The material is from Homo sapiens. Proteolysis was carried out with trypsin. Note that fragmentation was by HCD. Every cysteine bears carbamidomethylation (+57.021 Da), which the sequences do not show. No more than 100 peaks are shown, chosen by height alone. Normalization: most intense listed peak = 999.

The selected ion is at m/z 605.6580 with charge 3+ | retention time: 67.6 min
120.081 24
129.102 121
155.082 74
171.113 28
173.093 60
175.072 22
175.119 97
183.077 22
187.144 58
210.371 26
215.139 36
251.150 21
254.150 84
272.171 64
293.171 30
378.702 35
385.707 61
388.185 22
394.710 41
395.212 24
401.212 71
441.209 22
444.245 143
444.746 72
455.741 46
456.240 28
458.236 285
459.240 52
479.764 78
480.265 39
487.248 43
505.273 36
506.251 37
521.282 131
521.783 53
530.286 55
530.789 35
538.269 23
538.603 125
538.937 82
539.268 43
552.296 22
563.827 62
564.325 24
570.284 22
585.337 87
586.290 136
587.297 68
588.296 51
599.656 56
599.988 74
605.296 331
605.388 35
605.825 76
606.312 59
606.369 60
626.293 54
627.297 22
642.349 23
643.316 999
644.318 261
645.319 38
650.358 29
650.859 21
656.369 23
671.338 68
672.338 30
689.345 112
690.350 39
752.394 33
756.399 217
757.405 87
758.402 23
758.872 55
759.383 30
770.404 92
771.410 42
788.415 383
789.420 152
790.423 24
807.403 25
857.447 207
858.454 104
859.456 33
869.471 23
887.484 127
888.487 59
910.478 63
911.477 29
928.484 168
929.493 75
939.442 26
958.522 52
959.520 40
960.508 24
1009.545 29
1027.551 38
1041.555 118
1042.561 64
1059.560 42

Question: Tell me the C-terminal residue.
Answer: R, that is, arginine.

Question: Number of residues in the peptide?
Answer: A total of 18 residues.

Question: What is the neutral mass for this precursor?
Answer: The expression (m/z − 1.00728) × 3 evaluates to 1813.952 Da.

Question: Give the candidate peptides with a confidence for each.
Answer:
1. DSGKVTTVVATLGQGPER - confident, 99%

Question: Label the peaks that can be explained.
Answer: {"175.119": "y_1", "401.212": "y_3", "458.236": "y_4", "586.290": "y_5", "643.316": "y_6", "756.399": "y_7", "378.702": "y_7^2", "857.447": "y_8", "928.484": "y_9", "1027.551": "y_10", "388.185": "b_4", "487.248": "b_5", "689.345": "b_7", "788.415": "b_8", "394.710": "b_8^2", "887.484": "b_9", "444.245": "b_9^2", "958.522": "b_10", "479.764": "b_10^2", "1059.560": "b_11", "530.286": "b_11^2", "441.209": "y_4-NH3", "626.293": "y_6-NH3", "910.478": "y_9-H2O", "455.741": "y_9-H2O^2", "1009.545": "y_10-H2O", "505.273": "y_10-H2O^2", "570.284": "b_6-H2O", "671.338": "b_7-H2O", "770.404": "b_8-H2O", "385.707": "b_8-H2O^2", "869.471": "b_9-H2O", "1041.555": "b_11-H2O", "521.282": "b_11-H2O^2", "175.072": "a_2", "599.656": "precursor-H2O^3", "599.988": "precursor-NH3^3", "155.082": "int(GP)", "171.113": "int(VA)", "173.093": "int(AT)", "187.144": "int(TL-CO)", "215.139": "int(TL)", "395.212": "b_8^2+i", "444.746": "b_9^2+i", "456.240": "y_9-H2O^2+i", "459.240": "y_4+i", "480.265": "b_10^2+i", "521.783": "b_11-H2O^2+i", "530.789": "b_11^2+i", "587.297": "y_5+i", "588.296": "y_5+2i", "627.297": "y_6-NH3+i", "644.318": "y_6+i", "645.319": "y_6+2i", "672.338": "b_7-H2O+i", "690.350": "b_7+i", "757.405": "y_7+i", "758.402": "y_7+2i", "771.410": "b_8-H2O+i", "789.420": "b_8+i", "790.423": "b_8+2i", "858.454": "y_8+i", "859.456": "y_8+2i", "888.487": "b_9+i", "911.477": "y_9-H2O+i", "929.493": "y_9+i", "959.520": "b_10+i", "1042.561": "b_11-H2O+i"}

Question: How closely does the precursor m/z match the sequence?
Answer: The error is -0.7 ppm relative to the theoretical m/z of 605.6584.

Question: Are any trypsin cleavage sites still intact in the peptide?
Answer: Uncut after K4; total 1.

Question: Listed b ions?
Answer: b4, b5, b7, b8, b9, b10 and b11.